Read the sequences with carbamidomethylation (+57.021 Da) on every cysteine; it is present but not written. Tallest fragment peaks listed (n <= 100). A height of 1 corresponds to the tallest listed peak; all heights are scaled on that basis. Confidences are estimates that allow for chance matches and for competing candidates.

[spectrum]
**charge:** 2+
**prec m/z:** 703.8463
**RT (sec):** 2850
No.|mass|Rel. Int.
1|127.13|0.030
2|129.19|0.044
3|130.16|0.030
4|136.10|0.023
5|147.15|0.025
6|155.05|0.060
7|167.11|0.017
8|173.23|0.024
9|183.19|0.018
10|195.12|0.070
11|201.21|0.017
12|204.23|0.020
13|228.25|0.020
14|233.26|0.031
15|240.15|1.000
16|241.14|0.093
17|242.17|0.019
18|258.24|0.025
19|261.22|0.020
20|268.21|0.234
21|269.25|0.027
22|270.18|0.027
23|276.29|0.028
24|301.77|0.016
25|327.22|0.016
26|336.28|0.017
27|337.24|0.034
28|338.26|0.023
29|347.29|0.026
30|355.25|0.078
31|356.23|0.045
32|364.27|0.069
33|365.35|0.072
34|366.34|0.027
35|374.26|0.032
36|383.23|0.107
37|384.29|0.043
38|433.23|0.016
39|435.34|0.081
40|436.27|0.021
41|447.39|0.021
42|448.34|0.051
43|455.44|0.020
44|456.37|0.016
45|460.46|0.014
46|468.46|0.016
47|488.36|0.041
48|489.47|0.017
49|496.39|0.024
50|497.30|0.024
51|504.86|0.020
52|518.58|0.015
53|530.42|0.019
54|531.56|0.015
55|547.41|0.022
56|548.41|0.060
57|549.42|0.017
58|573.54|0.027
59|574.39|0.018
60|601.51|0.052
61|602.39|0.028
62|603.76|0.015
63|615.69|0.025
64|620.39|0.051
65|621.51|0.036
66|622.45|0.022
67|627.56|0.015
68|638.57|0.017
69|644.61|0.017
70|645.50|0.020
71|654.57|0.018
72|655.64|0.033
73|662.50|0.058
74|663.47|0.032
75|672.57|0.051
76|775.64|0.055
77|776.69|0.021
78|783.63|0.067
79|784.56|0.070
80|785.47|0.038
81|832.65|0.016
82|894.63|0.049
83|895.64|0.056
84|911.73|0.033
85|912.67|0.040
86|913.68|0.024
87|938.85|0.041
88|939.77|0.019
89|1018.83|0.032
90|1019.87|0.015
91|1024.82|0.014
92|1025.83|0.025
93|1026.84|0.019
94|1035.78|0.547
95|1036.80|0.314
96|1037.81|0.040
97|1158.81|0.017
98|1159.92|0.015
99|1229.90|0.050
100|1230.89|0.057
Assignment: (-17.03)-QASLLQYGDTAEK - 0.90
Modified residues: cyclisation to pyroglutamate on the N-terminus
Monoisotopic mass: 1405.6725 Da
Precursor error: +3.9 ppm
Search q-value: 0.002
Residues whose order the peaks leave open: Q1-L4, Q6-Y7, G8-D9
Fragment ions:
| m/z | ion |
|---|---|
| 383.23 | b4 |
| 355.25 | a4 |
| 365.35 | b4-H2O |
| 155.05 | a2 |
| 448.34 | y4 |
| 620.39 | y6 |
| 129.19 | y1-H2O |
| 276.29 | y2 |
| 347.29 | y3 |
| 147.15 | y1 |
| 258.24 | y2-H2O |
| 496.39 | b5 |
| 136.10 | Imm-Y |

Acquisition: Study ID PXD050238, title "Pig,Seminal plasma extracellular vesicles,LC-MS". This one is from Sus scrofa domesticus. The sample: strain: Yorkshire; material: seminal plasma extracellular vesicles; extract: ultracentrifugation-isolated vesicles, urea lysis, FASP trypsin digest. Protease used: trypsin. For these measurements the instrument was Orbitrap Fusion and fragmentation was done by HCD. Fragment m/z values are accurate only to about 0.5.